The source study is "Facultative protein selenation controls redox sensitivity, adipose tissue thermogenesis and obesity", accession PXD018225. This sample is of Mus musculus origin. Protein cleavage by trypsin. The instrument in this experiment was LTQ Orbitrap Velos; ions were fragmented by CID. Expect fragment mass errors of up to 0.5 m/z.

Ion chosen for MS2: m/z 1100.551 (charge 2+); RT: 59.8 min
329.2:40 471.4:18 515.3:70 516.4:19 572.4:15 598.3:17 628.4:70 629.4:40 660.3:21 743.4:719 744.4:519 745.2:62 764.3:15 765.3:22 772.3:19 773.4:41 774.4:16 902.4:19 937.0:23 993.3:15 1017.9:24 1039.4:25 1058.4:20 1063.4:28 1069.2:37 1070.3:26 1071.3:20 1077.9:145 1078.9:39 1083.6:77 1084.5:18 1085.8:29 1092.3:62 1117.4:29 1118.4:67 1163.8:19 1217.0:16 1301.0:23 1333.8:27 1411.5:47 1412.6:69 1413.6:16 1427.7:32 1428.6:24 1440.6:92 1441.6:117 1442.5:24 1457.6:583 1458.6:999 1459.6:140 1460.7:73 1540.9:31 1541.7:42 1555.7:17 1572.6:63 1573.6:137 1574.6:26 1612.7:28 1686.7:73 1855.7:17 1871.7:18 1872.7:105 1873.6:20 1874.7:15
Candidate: (tmt)-VWLDPNETNEIANANS(fo)R
Confidence: medium
Fragment annotation:
  329.2 b1
  515.3 b2
  516.4 b2 13C
  628.4 b3
  660.3 y6
  743.4 b4
  773.4 y7
  774.4 y7 13C
  1083.6 b7
  1084.5 b7 13C
  1117.4 y10
  1427.7 b10
  1428.6 b10 13C
  1440.6 y13-NH3
  1457.6 y13
  1540.9 b11
  1555.7 y14-NH3
  1572.6 y14